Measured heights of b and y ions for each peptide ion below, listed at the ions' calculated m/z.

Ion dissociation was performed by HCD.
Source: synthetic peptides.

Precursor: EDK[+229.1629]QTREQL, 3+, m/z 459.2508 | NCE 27
132.102;39.0 (y1)
494.275;17.0 (b6^2)
545.304;23.0 (y4)
558.796;23.0 (b7^2)
566.338;66.0 (y7^2)
602.335;21.0 (b3)
622.825;100.0 (b8^2)
623.851;35.0 (y8^2)
646.352;66.0 (y5)
774.410;30.0 (y6)

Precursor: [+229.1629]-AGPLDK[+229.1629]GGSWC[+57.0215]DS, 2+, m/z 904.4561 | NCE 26
301.207;7.0 (b1)
358.229;3.0 (b2)
520.829;5.0 (b6^2)
549.340;3.0 (b7^2)
568.366;4.0 (b4)
621.366;6.0 (b9^2)
683.393;34.0 (b5)
714.406;7.0 (b10^2)
754.356;6.0 (y12^2)
794.421;8.0 (b11^2)
851.935;100.0 (b12^2)
1125.520;19.0 (y8)
1240.547;2.0 (y9)
1507.705;2.0 (y12)

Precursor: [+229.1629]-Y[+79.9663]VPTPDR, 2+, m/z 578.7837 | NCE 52
175.119;100.0 (y1)
290.146;4.0 (y2)
387.199;21.0 (y3)
473.200;88.0 (b1)
488.246;1.0 (y4)
572.268;31.0 (b2)
585.299;8.0 (y5)
669.321;2.0 (b3)
684.367;2.0 (y6)
770.369;2.0 (b4)

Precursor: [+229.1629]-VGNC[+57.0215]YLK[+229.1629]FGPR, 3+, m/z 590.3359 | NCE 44
175.119;62.0 (y1)
272.172;27.0 (y2)
329.193;49.0 (y3)
329.239;75.0 (b1)
386.260;99.0 (b2)
417.263;6.0 (y5^2)
473.805;10.0 (y6^2)
476.262;54.0 (y4)
500.303;100.0 (b3)
555.337;7.0 (y7^2)
635.352;8.0 (y8^2)
647.373;65.0 (b7^2)
660.334;97.0 (b4)
692.374;10.0 (y9^2)
720.885;73.0 (y10^2)
749.418;10.0 (b9^2)
823.397;58.0 (b5)
833.519;16.0 (y5)
936.481;29.0 (b6)
946.604;18.0 (y6)
1109.667;14.0 (y7)
1269.698;6.0 (y8)
1440.762;21.0 (y10)

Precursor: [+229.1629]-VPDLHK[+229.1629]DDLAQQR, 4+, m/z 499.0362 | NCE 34
175.119;9.8 (y1)
303.178;4.3 (y2)
329.239;34.8 (b1)
383.578;10.9 (b6^3)
396.234;10.9 (b5^2)
421.920;16.3 (b7^3)
431.236;9.8 (y3)
447.247;63.0 (y9^3)
460.263;44.6 (b8^3)
484.942;98.9 (y10^3)
497.957;8.7 (b9^3)
502.273;22.8 (y4)
521.636;5.4 (b10^3)
541.318;100.0 (b3)
555.635;6.5 (y12^3)
564.322;1.1 (b11^3)
601.838;53.3 (y8^2)
615.357;15.2 (y5)
654.402;17.4 (b4)
670.368;10.9 (y9^2)
689.890;2.2 (b8^2)
730.384;7.6 (y6)
832.950;1.1 (y12^2)
845.411;10.9 (y7)

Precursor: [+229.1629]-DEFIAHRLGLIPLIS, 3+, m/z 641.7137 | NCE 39
106.050;2.0 (y1)
110.071;2.0 (Imm-H)
219.134;12.0 (y2)
345.197;9.0 (b1)
429.271;2.0 (y4)
474.240;9.0 (b2)
549.798;6.0 (b7^2)
606.340;2.0 (b8^2)
621.308;9.0 (b3)
634.851;32.0 (b9^2)
691.393;100.0 (b10^2)
747.935;69.0 (b11^2)
796.462;27.0 (b12^2)
805.429;5.0 (b5)
853.004;15.0 (b13^2)
942.488;3.0 (b6)
1381.779;2.0 (b10)

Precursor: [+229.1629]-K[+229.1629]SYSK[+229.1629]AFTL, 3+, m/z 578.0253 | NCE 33
132.102;21.4 (y1)
233.150;50.0 (y2)
294.218;100.0 (b1^2)
337.734;71.4 (b2^2)
419.265;100.0 (b3^2)
462.781;35.7 (b4^2)
587.428;50.0 (b1)
641.410;57.1 (b5^2)
676.929;78.6 (b6^2)
750.463;92.9 (b7^2)
808.513;50.0 (y5)
895.545;71.4 (y6)
1145.640;57.1 (y8)

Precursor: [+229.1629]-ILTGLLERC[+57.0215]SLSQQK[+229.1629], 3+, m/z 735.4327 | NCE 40
343.254;60.0 (b1)
376.276;100.0 (y1)
456.338;27.0 (b2)
504.334;51.0 (y2)
557.386;14.0 (b3)
563.363;9.0 (b8^2)
614.407;29.0 (b4)
618.340;9.0 (y8^2)
632.393;12.0 (y3)
686.895;4.0 (b10^2)
719.425;33.0 (y4)
727.492;42.0 (b5)
824.456;11.0 (y12^2)
832.509;11.0 (y5)
840.576;25.0 (b6)
874.980;16.0 (y13^2)
919.541;13.0 (y6)
931.522;25.0 (y14^2)
969.618;13.0 (b7)
1079.572;19.0 (y7)